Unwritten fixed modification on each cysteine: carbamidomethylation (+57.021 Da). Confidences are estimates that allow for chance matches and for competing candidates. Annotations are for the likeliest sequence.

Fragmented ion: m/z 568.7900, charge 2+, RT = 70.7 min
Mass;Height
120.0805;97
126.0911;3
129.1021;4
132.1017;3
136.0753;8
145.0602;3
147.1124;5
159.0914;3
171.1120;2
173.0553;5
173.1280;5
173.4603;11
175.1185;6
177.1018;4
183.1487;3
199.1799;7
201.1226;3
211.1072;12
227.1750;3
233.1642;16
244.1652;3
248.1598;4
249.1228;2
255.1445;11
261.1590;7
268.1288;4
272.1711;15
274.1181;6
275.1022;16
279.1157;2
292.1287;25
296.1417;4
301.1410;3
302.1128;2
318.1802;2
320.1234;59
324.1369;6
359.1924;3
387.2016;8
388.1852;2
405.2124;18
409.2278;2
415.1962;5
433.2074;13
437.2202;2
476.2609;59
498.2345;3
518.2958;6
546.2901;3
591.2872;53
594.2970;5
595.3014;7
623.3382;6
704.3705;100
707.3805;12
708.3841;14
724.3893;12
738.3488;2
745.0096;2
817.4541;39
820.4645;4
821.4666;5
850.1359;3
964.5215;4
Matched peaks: 175.1185 y1 +R, 272.1711 y2 +P, 476.2609 y4 +GF, 591.2872 y5 +D, 704.3705 y6 +L, 817.4541 y7 +L, 409.2278 y7(2+), 964.5215 y8 +F, 173.0553 b2 +DG, 320.1234 b3 +F, 433.2074 b4 +L, 546.2901 b5 +L, 255.1445 y2-17, 302.1128 b3-18, 415.1962 b4-18, 145.0602 a2, 292.1287 a3, 405.2124 a4, 518.2958 a5, 199.1799 int. LL-28, 227.1750 int. LL, 233.1642 int. FL-28, 261.1590 int. FL, 318.1802 int. GFL, 120.0805 Imm-F
Top candidate: DGFLLDGFPR
Assignment confidence: 99%
Modified residues: none; Formula: C53H77N13O15; Precursor mass error: -0.7 ppm; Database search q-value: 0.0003; Observed mass: 1135.565 Da; Stretches of unproven order: D1-G2, G7-F8

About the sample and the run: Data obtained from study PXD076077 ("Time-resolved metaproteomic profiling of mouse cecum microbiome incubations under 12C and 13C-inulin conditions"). Digestion was done with trypsin. Mass spectrometer: Orbitrap Fusion. Fragmentation method: HCD.